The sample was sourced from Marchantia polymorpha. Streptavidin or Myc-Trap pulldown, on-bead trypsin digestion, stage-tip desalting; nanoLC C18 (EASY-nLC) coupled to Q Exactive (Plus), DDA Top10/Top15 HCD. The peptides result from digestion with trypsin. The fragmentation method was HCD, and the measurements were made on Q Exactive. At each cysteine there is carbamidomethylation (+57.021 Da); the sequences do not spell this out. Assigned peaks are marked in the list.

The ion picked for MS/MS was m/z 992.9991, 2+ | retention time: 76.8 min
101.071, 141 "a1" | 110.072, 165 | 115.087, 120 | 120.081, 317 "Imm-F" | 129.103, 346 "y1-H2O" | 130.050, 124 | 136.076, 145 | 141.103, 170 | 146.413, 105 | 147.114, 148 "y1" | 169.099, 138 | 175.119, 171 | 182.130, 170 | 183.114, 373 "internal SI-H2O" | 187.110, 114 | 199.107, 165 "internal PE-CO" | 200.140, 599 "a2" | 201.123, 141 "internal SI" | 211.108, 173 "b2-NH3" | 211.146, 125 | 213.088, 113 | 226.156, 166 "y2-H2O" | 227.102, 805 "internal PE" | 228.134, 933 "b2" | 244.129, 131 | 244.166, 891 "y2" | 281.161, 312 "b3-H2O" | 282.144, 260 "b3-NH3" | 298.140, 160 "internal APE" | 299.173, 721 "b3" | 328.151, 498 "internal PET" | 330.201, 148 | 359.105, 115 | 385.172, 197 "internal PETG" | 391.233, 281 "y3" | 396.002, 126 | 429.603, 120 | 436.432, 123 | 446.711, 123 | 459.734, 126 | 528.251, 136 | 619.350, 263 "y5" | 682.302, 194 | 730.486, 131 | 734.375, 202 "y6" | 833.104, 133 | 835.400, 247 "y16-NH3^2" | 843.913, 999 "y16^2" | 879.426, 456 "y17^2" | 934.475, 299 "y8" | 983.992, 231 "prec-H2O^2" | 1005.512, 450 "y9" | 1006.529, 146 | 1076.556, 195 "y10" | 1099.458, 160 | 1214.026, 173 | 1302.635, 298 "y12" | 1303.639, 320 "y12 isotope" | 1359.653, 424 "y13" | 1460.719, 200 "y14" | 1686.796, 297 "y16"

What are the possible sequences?
QVAPETGPEAASIDVEFPK
Reliability: firm

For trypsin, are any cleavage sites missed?
Zero missed sites.